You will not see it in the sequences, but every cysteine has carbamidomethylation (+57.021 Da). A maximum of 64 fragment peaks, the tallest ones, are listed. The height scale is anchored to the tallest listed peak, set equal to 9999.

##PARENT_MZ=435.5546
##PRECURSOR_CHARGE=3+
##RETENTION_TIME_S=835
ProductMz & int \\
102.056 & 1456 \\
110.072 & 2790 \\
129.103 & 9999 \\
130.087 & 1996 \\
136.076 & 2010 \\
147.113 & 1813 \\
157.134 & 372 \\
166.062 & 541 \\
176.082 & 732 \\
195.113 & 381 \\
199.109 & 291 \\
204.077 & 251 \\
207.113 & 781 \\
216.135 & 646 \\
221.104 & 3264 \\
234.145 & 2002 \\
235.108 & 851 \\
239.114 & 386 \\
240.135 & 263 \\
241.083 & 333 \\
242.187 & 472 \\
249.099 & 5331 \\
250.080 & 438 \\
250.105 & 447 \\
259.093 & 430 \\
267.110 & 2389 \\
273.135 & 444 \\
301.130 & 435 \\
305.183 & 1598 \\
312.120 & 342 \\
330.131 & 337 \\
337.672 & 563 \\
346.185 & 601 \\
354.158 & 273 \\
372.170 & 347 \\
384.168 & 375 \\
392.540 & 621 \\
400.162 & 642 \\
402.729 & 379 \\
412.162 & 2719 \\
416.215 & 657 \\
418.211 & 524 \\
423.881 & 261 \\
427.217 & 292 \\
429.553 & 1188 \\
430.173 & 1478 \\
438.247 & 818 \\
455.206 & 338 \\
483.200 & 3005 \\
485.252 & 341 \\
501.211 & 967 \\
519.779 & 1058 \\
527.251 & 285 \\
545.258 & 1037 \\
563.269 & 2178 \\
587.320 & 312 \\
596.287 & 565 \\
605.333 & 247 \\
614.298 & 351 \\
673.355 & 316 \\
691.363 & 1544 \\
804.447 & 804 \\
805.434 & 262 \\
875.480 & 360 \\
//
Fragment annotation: y1 +K 147.113 | y2 +S 234.145 | y3 +A 305.183 | y5 +EE 563.269 | y6 +K 691.363 | y6(2+) 346.185 | y7 +L 804.447 | y7(2+) 402.729 | y8 +A 875.480 | y8(2+) 438.247 | y9(2+) +Y 519.779 | y10(3+) +H 392.540 | b2 +EH 267.110 | b3 +Y 430.173 | b4 +A 501.211 | b5 +L 614.298 | y1-H2O 129.103 | y1-NH3 130.087 | y2-H2O 216.135 | y4-H2O 416.215 | y5-H2O 545.258 | y5-H2O(2+) 273.135 | y6-H2O 673.355 | y6-NH3(2+) 337.672 | b2-H2O 249.099 | b3-H2O 412.162 | b4-H2O 483.200 | b5-H2O 596.287 | b7-H2O(2+) 427.217 | b9-H2O(2+) 527.251 | a1 102.056 | a2 239.114 | prec-H2O(3+) 429.553 | internal YA-CO 207.113 | internal YA 235.108 | internal EE-H2O 241.083 | internal LK 242.187 | internal EE 259.093 | internal HY 301.130 | internal EEA-H2O 312.120 | internal EEA 330.131 | internal HYA 372.170 | internal HYAL 485.252 | H immonium 110.072 | Y immonium 136.076
ID: EHYALKEEASK
Confidence: 0.99
Other candidates: nothing close
Modifications: none
Formula: C57H89N15O20
Precursor mass error: +0.9 ppm
Share of listed intensity explained: 85%
Source protein: Arp2/3 complex 34 kDa subunit (FUG_LOCUS244923, A0A4U9ER27)
Protein's organism: Gibberella zeae
Precursor neutral mass: 1303.642 Da

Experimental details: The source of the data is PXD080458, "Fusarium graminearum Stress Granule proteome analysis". The sample material stems from Fusarium graminearum. The peptides come from proteins digested with trypsin. Source instrument: Q Exactive.